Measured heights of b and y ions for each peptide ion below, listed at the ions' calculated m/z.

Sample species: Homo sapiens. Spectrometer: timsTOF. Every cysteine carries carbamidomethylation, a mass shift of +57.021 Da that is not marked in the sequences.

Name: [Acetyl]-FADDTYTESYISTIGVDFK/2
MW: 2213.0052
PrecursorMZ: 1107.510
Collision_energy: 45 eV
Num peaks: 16
409.208 466 y(3)
491.177 324 b(4)
565.298 580 y(5)
592.225 999 b(5)
678.382 486 y(6)
755.288 317 b(6)
779.430 641 y(7)
856.336 351 b(7)
866.462 864 y(8)
979.546 479 y(9)
985.379 283 b(8)
1072.411 419 b(9)
1142.609 209 y(10)
1229.641 398 y(11)
1235.474 257 b(10)
1348.558 358 b(11)

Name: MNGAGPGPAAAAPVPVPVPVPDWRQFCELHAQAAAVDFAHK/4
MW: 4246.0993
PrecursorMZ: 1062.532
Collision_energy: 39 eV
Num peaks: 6
1063.499 991 b(13)
1162.567 855 b(14)
1249.095 515 y(21)^2
1265.639 379 y(12)
1298.629 726 y(22)^2
1358.688 999 b(16)

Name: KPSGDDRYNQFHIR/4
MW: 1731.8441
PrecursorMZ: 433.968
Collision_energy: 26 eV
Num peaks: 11
288.203 123 y(2)
425.262 484 y(3)
485.235 256 b(5)
567.302 441 y(8)^2
572.330 213 y(4)
581.268 213 b(10)^2
624.815 145 y(9)^2
682.329 367 y(10)^2
710.839 549 y(11)^2
754.355 999 y(12)^2
756.363 219 b(7)

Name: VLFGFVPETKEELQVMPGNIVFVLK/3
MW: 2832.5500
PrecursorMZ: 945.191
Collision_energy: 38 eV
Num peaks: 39
213.160 339 b(2)
359.265 291 y(3)
360.228 274 b(3)
417.250 348 b(4)
493.805 565 y(9)^2
506.334 382 y(4)
559.326 382 y(10)^2
559.816 313 b(10)^2
564.318 378 b(5)
605.402 178 y(5)
608.860 495 y(11)^2
663.386 543 b(6)
672.889 517 y(12)^2
688.858 243 b(12)^2
718.486 378 y(6)
729.431 443 y(13)^2
745.401 226 b(13)^2
809.430 313 b(14)^2
832.529 195 y(7)
858.964 313 b(15)^2
889.551 443 y(8)
924.484 712 b(16)^2
973.045 261 y(17)^2
986.603 999 y(9)
990.529 282 b(9)
1058.543 317 b(19)^2
1086.093 539 y(19)^2
1115.085 191 b(20)^2
1117.644 326 y(10)
1118.625 209 b(10)
1135.627 374 y(20)^2
1164.619 365 b(21)^2
1216.712 269 y(11)
1237.672 265 y(22)^2
1238.153 400 b(22)^2
1311.206 261 y(23)^2
1344.771 269 y(12)
1376.710 191 b(12)
1617.852 308 b(14)

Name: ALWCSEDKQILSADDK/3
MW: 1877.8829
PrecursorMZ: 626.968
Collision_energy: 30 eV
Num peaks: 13
324.664 346 y(6)^2
377.167 180 y(3)
535.236 276 y(5)
616.292 486 b(10)^2
631.317 390 y(11)^2
648.320 320 y(6)
674.833 390 y(12)^2
754.849 386 y(13)^2
761.404 355 y(7)
847.888 999 y(14)^2
889.463 311 y(8)
1118.494 193 b(9)
1348.659 202 y(12)

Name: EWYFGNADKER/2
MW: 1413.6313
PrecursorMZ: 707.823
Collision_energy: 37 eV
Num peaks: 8
304.162 999 y(2)
316.129 599 b(2)
432.257 569 y(3)
479.193 507 b(3)
547.283 530 y(4)
789.385 353 y(7)
936.453 323 y(8)
1099.517 500 y(9)